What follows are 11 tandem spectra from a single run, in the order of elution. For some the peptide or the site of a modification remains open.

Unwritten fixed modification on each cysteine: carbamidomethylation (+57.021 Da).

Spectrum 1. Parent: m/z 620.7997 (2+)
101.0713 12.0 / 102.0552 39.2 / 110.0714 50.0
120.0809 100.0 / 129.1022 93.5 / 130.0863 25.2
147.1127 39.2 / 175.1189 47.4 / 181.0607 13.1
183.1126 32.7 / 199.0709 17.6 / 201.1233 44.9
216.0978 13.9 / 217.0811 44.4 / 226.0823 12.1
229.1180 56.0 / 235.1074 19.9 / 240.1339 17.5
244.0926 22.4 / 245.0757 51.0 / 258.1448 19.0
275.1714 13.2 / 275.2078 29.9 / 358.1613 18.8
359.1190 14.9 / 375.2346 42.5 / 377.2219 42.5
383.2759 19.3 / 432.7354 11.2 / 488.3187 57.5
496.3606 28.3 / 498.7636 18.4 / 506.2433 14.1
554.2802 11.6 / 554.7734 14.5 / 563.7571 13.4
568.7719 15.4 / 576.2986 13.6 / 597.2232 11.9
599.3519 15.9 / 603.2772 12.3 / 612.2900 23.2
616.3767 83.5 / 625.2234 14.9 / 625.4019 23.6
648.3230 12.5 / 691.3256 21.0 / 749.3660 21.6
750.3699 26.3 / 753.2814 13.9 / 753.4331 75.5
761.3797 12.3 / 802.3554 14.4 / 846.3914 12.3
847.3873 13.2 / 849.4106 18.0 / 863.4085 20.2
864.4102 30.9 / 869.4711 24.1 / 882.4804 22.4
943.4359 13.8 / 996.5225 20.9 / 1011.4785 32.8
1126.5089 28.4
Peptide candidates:
#1 DENEHQLSLR, probability 99%
From protein: Nucleophosmin (NPM1, P06748); Neutral mass: 1239.585 Da
Marked peaks: 175.1189 y1 | 375.2346 y3 | 488.3187 y4 | 616.3767 y5 | 753.4331 y6 | 377.2219 y6++ | 882.4804 y7 | 996.5225 y8 | 498.7636 y8++ | 245.0757 b2 | 359.1190 b3 | 625.2234 b5 | 753.2814 b6 | 599.3519 y5-NH3 | 432.7354 y7-H2O++ | 554.2802 y9-H2O++ | 554.7734 y9-NH3++ | 217.0811 a2 | 597.2232 a5 | 612.2900 prec-NH3++ | 101.0713 immonium Q | 102.0552 immonium E | 110.0714 immonium H

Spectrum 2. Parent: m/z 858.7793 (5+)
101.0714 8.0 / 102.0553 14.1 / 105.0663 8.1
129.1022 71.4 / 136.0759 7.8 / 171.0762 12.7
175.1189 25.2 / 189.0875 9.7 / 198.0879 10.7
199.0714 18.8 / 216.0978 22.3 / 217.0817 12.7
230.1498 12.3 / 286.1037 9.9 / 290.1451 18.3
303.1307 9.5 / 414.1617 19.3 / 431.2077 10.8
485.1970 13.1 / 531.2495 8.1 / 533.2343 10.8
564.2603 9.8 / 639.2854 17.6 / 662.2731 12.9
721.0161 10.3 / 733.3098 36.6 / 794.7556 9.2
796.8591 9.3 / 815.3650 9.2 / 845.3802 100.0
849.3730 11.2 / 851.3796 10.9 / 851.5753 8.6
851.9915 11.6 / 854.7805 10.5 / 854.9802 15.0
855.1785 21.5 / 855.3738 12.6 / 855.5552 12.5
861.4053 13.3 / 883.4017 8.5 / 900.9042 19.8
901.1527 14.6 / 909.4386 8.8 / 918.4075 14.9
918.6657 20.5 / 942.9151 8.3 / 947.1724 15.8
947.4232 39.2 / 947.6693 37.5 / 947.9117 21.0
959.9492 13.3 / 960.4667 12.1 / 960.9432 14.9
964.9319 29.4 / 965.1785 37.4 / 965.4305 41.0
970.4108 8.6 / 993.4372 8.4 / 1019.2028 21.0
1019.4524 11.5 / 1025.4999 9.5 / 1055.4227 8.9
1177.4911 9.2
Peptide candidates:
#1 ESSQADAAEAAREDHEDAEDLETKPTVDSEAEKAENEDR with an M+2 precursor, probability 90%
From protein: Zinc finger protein 131 (ZNF131, P52739); Neutral mass: 4288.860 Da (M+2 peak)
Marked peaks: 175.1189 y1 | 290.1451 y2 | 533.2343 y4 | 662.2731 y5 | 733.3098 y6 | 861.4053 y7 | 431.2077 y7++ | 531.2495 y9++ | 639.2854 y11++ | 796.8591 y14++ | 845.3802 y15++ | 909.4386 y16++ | 959.9492 y17++ | 721.0161 y19+++ | 217.0817 b2 | 900.9042 y16-NH3++ | 199.0714 b2-H2O | 286.1037 b3-H2O | 414.1617 b4-H2O | 485.1970 b5-H2O | 1055.4227 b20-H2O++ | 102.0553 a1 | 189.0875 a2 | 854.7805 prec-H2O^5 | 854.9802 prec-NH3^5 | 198.0879 internal SQ-H2O | 216.0978 internal SQ | 230.1498 internal TK | 303.1307 internal SSQ | 101.0714 immonium Q | 855.1785 prec-NH3^5 M+1 | 855.3738 prec-NH3^5 M+2

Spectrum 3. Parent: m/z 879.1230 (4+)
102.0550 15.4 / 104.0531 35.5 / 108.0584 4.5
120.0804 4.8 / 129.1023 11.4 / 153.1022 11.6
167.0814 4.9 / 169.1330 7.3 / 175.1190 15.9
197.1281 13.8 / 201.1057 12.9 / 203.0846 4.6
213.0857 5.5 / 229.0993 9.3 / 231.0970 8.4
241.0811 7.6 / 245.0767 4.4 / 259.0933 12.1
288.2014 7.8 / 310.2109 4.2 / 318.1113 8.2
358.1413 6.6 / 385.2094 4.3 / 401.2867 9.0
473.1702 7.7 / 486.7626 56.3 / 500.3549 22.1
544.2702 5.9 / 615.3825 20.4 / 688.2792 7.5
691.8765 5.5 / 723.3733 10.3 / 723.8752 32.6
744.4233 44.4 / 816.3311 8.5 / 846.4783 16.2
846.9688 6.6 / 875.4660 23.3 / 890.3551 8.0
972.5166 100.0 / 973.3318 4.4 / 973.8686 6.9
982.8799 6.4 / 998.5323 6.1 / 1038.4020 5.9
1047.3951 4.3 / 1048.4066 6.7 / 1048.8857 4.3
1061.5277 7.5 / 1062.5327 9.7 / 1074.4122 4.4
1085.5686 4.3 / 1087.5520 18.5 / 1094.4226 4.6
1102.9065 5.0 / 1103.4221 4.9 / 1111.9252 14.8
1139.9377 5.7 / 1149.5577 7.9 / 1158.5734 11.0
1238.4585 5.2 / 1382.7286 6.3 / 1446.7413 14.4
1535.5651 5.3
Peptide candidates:
#1 EEADGNKM[Oxidation]EEEEGAKGEDEEMADPMEDVIIR with an M+2 precursor, probability 98%
From protein: RRP12-like protein (RRP12, Q5JTH9); Neutral mass: 3512.463 Da (M+2 peak)
Marked peaks: 175.1190 y1 | 288.2014 y2 | 401.2867 y3 | 500.3549 y4 | 615.3825 y5 | 744.4233 y6 | 875.4660 y7 | 972.5166 y8 | 486.7626 y8++ | 1087.5520 y9 | 544.2702 y9++ | 1158.5734 y10 | 259.0933 b2 | 1535.5651 b14 | 982.8799 b18++ | 1047.3951 b19++ | 1111.9252 b20++ | 241.0811 b2-H2O | 973.8686 b18-H2O++ | 1038.4020 b19-H2O++ | 1102.9065 b20-H2O++ | 1103.4221 b20-NH3++ | 102.0550 a1 | 231.0970 a2 | 201.1057 internal PM-CO | 203.0846 internal MA | 213.0857 internal DP | 229.0993 internal PM | 245.0767 internal ED | 318.1113 internal MAD | 358.1413 internal PME | 473.1702 internal DPME | 104.0531 immonium M

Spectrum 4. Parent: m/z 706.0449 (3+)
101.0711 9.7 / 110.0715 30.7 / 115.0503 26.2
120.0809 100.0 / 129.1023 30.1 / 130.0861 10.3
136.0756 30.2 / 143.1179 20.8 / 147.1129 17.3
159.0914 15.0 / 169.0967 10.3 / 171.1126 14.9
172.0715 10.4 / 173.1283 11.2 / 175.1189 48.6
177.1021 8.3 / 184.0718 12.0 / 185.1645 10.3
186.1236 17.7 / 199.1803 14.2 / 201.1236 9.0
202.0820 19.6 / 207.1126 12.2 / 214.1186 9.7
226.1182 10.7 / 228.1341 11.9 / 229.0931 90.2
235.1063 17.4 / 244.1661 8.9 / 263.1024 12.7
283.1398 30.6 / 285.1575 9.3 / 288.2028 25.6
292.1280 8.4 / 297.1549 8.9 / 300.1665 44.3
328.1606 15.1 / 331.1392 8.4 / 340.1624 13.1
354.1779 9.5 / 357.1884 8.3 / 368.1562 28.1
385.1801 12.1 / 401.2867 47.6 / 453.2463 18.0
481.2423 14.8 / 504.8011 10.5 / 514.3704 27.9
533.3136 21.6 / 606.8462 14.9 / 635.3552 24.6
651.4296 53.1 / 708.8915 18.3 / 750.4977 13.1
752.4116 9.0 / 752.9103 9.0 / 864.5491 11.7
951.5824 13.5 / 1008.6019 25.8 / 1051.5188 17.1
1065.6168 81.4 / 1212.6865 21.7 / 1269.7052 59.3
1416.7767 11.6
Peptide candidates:
#1 GGNVGINSFGFGGSNVHIILR with an M+1 precursor, probability 90%
Neutral mass: 2115.113 Da (M+1 peak)
Marked peaks: 175.1189 y1 | 288.2028 y2 | 401.2867 y3 | 514.3704 y4 | 651.4296 y5 | 750.4977 y6 | 864.5491 y7 | 951.5824 y8 | 1008.6019 y9 | 504.8011 y9++ | 1065.6168 y10 | 533.3136 y10++ | 1212.6865 y11 | 606.8462 y11++ | 1269.7052 y12 | 635.3552 y12++ | 1416.7767 y13 | 708.8915 y13++ | 752.4116 y14++ | 115.0503 b2 | 229.0931 b3 | 328.1606 b4 | 385.1801 b5 | 368.1562 b5-NH3 | 481.2423 b6-NH3 | 300.1665 a4 | 357.1884 a5 | 143.1179 internal GI-CO | 171.1126 internal GI | 172.0715 internal GN | 184.0718 internal NS-H2O | 186.1236 internal NV-CO | 202.0820 internal NS | 207.1126 internal SF-CO | 214.1186 internal NV | 228.1341 internal IN | 235.1063 internal SF | 285.1575 internal GIN | 292.1280 internal SFG | 110.0715 immonium H | 120.0809 immonium F | 752.9103 y14++ M+1

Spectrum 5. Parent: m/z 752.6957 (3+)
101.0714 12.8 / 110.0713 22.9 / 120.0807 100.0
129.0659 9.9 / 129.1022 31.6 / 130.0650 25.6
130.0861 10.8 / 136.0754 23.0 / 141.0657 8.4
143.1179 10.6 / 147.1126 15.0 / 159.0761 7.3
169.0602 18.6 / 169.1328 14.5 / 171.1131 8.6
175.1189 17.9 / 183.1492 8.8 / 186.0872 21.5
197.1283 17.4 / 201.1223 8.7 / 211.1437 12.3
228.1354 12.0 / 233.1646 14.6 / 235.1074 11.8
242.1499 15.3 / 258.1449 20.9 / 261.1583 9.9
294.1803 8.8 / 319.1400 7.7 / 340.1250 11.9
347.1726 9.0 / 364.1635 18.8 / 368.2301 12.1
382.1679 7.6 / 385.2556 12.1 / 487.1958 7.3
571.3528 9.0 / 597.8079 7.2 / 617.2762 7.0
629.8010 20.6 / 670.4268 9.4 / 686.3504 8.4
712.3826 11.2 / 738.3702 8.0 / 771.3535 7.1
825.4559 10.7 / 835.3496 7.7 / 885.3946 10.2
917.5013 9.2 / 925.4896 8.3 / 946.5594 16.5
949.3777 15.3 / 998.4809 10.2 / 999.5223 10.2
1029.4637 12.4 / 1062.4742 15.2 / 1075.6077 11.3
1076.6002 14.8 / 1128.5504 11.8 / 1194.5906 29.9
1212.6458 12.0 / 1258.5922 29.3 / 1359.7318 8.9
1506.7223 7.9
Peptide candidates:
#1 GQGNFFSFLPVLNW[Dioxidation]ASM[Oxidation]HR, probability 40%
#2 another sequence or form, probability 60%
Neutral mass: 2255.065 Da
Marked peaks: 175.1189 y1 | 617.2762 y5 | 835.3496 y6 | 949.3777 y7 | 1062.4742 y8 | 1258.5922 y10 | 629.8010 y10++ | 686.3504 y11++ | 186.0872 b2 | 885.3946 b8 | 998.4809 b9 | 1194.5906 b11 | 771.3535 y6-CH4SO | 169.0602 b2-NH3 | 340.1250 b4-NH3 | 487.1958 b5-NH3 | 319.1400 internal GNF | 101.0714 immonium Q | 110.0713 immonium H | 120.0807 immonium F

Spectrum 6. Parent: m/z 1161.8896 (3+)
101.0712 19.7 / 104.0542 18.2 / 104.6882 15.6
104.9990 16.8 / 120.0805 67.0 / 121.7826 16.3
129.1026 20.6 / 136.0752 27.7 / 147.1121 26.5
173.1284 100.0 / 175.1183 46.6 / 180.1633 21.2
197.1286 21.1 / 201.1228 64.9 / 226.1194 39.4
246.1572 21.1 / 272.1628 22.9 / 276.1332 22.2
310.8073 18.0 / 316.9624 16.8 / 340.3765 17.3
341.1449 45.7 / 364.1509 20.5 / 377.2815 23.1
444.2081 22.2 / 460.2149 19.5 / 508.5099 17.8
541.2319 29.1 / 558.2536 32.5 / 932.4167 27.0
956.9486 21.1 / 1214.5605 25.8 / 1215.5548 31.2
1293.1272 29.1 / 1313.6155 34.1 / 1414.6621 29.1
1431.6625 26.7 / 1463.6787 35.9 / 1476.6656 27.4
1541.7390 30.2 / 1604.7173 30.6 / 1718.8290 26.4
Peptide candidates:
#1 TVENNPQDFTGWVYLLQ[Deamidated]YVEQENHLM[Oxidation]AAR with an M+1 precursor, probability 75%
#2 TVENNPQDFTGWVYLLQYVEQENHLM[Oxidation]AAR with an M+2 precursor, probability 15%
#3 another sequence or form, probability 10%
From protein: Pre-mRNA-processing factor 39 (PRPF39, Q86UA1); Neutral mass: 3482.647 Da (M+1 peak)
Marked peaks (best match): 175.1183 y1 | 246.1572 y2 | 1214.5605 y10 | 1313.6155 y11 | 1476.6656 y12 | 1718.8290 y14 | 1293.1272 y21++ | 1414.6621 y23++ | 201.1228 b2 | 444.2081 b4 | 558.2536 b5 | 1541.7390 y13-CH4SO | 541.2319 b5-NH3 | 173.1284 a2 | 226.1194 internal PQ | 341.1449 internal PQD | 364.1509 internal DFT | 101.0712 immonium Q | 104.0542 immonium M | 120.0805 immonium F | 136.0752 immonium Y | 1215.5548 y10 M+1

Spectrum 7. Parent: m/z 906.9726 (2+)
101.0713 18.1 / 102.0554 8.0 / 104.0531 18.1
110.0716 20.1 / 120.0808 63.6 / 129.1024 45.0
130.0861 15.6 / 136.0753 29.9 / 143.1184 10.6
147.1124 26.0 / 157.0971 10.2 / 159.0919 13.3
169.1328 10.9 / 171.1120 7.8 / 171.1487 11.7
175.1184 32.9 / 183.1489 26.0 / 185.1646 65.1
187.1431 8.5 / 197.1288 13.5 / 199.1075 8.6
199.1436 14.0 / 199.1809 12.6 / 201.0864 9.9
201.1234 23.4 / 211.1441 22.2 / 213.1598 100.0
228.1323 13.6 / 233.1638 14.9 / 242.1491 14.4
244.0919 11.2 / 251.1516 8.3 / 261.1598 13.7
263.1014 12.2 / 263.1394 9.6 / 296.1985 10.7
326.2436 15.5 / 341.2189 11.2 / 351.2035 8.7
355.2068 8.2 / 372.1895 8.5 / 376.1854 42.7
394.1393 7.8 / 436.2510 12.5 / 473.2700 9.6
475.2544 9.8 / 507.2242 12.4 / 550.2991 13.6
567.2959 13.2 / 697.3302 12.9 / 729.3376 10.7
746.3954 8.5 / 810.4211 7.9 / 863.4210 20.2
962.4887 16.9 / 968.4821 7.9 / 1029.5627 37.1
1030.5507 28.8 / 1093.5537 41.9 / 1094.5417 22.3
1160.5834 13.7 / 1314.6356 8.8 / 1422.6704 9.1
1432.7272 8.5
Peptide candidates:
#1 IVIFDMPWLM[Oxidation]NAAFK with an M+1 precursor, probability 99%
From protein: Motile sperm domain-containing protein 2 (MOSPD2, Q8NHP6); Neutral mass: 1811.931 Da (M+1 peak)
Marked peaks: 147.1124 y1 | 436.2510 y4 | 550.2991 y5 | 697.3302 y6 | 810.4211 y7 | 1093.5537 y9 | 213.1598 b2 | 326.2436 b3 | 129.1024 y1-H2O | 130.0861 y1-NH3 | 185.1646 a2 | 376.1854 internal IFD | 475.2544 internal VIFD | 507.2242 internal IFDM | 729.3376 internal PWLM[Oxidation]NA | 104.0531 immonium M | 120.0808 immonium F | 159.0919 immonium W

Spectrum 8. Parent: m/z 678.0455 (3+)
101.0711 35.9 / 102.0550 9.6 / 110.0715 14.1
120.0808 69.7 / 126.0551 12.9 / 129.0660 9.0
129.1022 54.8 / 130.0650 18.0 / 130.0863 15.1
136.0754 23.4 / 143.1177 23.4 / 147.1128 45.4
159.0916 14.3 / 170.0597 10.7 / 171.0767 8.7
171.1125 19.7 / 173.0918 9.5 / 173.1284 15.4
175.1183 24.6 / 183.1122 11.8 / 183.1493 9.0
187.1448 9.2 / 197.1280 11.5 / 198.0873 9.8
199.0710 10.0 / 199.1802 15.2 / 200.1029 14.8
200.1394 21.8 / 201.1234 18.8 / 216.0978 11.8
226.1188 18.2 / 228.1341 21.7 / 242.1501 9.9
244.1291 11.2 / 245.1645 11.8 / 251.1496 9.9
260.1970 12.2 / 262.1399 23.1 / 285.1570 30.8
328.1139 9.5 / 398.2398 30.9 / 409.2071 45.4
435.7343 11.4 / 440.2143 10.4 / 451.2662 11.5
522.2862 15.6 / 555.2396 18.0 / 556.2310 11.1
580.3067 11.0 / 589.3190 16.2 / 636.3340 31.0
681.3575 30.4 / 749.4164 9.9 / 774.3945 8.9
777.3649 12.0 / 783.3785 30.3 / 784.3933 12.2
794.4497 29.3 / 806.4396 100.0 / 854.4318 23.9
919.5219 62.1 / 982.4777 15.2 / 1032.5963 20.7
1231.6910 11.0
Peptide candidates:
#1 QSELDKVAQILGINIFDK with an M+1 precursor, probability 99%
From protein: Zinc finger protein 318 (ZNF318, Q5VUA4); Neutral mass: 2031.115 Da (M+1 peak)
Marked peaks: 147.1128 y1 | 262.1399 y2 | 409.2071 y3 | 522.2862 y4 | 636.3340 y5 | 749.4164 y6 | 806.4396 y7 | 919.5219 y8 | 1032.5963 y9 | 1231.6910 y11 | 216.0978 b2 | 129.1022 y1-H2O | 130.0863 y1-NH3 | 244.1291 y2-H2O | 451.2662 y8-H2O++ | 198.0873 b2-H2O | 199.0710 b2-NH3 | 328.1139 b3-NH3 | 440.2143 b4-H2O | 555.2396 b5-H2O | 556.2310 b5-NH3 | 783.3785 b7-NH3 | 854.4318 b8-NH3 | 982.4777 b9-NH3 | 101.0711 a1 | 143.1177 internal VA-CO | 171.1125 internal VA | 200.1029 internal AQ | 200.1394 internal IN-CO | 228.1341 internal IN | 242.1501 internal QI | 285.1570 internal GIN | 398.2398 internal LGIN | 102.0550 immonium E | 120.0808 immonium F

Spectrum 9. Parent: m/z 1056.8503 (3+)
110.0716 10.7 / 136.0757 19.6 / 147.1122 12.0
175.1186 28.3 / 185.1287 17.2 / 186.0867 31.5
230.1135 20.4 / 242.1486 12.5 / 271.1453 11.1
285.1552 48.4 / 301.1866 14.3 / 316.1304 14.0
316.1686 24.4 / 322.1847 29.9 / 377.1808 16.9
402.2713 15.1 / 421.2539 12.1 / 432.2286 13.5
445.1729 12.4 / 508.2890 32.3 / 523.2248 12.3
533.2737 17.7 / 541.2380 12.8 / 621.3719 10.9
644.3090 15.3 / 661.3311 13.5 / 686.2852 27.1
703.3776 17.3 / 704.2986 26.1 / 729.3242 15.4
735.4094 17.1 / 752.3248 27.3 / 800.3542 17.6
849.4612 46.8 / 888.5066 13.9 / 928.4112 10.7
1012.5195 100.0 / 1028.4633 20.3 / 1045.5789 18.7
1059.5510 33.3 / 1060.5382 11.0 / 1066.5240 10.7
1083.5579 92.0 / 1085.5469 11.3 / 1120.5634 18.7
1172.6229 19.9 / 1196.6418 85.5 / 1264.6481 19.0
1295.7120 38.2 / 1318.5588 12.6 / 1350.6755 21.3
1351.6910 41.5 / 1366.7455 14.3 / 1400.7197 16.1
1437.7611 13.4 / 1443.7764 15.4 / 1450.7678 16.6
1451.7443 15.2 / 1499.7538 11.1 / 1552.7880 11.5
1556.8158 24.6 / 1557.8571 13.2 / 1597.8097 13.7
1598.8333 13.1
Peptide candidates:
#1 ASHSASYPW[Dioxidation]EGLNALDAAVLAYNNLSVFR, probability 80%
#2 another sequence or form, probability 20%
Neutral mass: 3167.529 Da
Marked peaks: 175.1186 y1 | 322.1847 y2 | 421.2539 y3 | 508.2890 y4 | 621.3719 y5 | 735.4094 y6 | 849.4612 y7 | 1012.5195 y8 | 1083.5579 y9 | 1196.6418 y10 | 1295.7120 y11 | 1366.7455 y12 | 1437.7611 y13 | 1552.7880 y14 | 541.2380 b6 | 704.2986 b7 | 1318.5588 b12 | 752.3248 b14++ | 1066.5240 y9-NH3 | 533.2737 y9-H2O++ | 523.2248 b6-H2O | 686.2852 b7-H2O | 800.3542 b15-NH3++ | 928.4112 b18-H2O++ | 185.1287 internal AL | 186.0867 internal NA | 242.1486 internal AAV | 285.1552 internal GLN | 316.1304 internal PW[Dioxidation] | 445.1729 internal PW[Dioxidation]E | 729.3242 internal PW[Dioxidation]EGLN | 110.0716 immonium H | 136.0757 immonium Y

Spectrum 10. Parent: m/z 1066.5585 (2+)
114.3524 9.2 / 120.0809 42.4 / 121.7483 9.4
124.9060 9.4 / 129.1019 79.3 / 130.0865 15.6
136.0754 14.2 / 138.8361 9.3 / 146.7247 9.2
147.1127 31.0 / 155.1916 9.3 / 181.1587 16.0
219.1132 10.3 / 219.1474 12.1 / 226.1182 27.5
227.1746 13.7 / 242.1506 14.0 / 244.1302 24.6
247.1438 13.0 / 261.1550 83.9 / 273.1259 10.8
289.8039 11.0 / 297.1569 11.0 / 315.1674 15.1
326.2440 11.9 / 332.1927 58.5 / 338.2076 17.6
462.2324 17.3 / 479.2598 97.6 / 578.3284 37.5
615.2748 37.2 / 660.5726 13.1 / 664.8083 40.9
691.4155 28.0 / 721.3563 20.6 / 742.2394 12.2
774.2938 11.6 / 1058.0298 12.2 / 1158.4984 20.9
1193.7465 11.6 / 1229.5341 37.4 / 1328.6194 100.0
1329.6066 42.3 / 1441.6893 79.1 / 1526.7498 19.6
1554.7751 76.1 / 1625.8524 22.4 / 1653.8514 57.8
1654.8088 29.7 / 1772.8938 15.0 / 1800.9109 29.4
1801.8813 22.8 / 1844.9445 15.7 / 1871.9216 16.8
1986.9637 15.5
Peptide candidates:
#1 [Formyl]-MLQEDELRDAVLLVFANK, probability 40%
#2 another sequence or form, probability 60%
Neutral mass: 2131.102 Da
Marked peaks: 147.1127 y1 | 261.1550 y2 | 332.1927 y3 | 479.2598 y4 | 578.3284 y5 | 691.4155 y6 | 273.1259 b2 | 774.2938 b6 | 1158.4984 b9 | 1229.5341 b10 | 615.2748 b10++ | 1328.6194 b11 | 664.8083 b11++ | 1441.6893 b12 | 721.3563 b12++ | 1554.7751 b13 | 1653.8514 b14 | 1800.9109 b15 | 129.1019 y1-H2O | 130.0865 y1-NH3 | 244.1302 y2-NH3 | 315.1674 y3-NH3 | 462.2324 y4-NH3 | 1625.8524 a14 | 1058.0298 prec-NH3++ | 219.1132 internal FA | 219.1474 internal VF-CO | 227.1746 internal LL | 242.1506 internal LQ | 247.1438 internal VF | 326.2440 internal VLL | 120.0809 immonium F

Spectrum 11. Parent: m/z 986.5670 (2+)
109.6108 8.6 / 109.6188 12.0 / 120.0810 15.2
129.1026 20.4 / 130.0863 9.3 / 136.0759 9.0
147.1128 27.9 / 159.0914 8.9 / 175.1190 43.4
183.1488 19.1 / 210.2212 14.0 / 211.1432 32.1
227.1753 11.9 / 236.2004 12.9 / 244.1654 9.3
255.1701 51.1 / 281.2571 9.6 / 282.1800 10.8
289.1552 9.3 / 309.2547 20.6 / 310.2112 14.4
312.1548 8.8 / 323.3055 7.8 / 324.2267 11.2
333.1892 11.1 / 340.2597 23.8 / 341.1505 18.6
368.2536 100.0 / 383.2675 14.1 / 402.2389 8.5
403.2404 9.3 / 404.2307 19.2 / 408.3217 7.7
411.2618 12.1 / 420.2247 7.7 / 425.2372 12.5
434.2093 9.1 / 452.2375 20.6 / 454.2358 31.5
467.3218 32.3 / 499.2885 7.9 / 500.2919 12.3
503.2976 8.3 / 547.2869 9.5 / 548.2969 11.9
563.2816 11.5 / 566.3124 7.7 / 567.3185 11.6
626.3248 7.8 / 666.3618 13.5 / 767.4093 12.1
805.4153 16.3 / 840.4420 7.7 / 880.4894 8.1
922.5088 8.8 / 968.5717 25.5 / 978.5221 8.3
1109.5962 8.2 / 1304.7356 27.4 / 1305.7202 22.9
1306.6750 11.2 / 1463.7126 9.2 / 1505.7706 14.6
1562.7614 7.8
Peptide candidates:
#1 [Formyl]-LLIVSNPVDILTYVAWK, probability 85%
#2 another sequence or form, probability 15%
Neutral mass: 1971.119 Da
Marked peaks: 147.1128 y1 | 333.1892 y2 | 404.2307 y3 | 503.2976 y4 | 666.3618 y5 | 767.4093 y6 | 880.4894 y7 | 1304.7356 y11 | 255.1701 b2 | 368.2536 b3 | 467.3218 b4 | 129.1026 y1-H2O | 130.0863 y1-NH3 | 227.1753 a2 | 340.2597 a3 | 312.1548 internal PVD | 425.2372 internal PVDI | 136.0759 immonium Y | 159.0914 immonium W

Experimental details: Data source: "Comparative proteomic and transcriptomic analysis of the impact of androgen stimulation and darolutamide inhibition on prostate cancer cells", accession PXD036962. In terms of species, the sample is from Homo sapiens. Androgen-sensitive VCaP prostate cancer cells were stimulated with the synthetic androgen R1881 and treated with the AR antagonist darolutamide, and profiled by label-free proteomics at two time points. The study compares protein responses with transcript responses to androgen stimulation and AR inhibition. The sample: strain: VCaP; material: prostate cancer cell line. Protease for the digest: trypsin. Fragment spectra were generated by HCD and measured on Q Exactive Plus.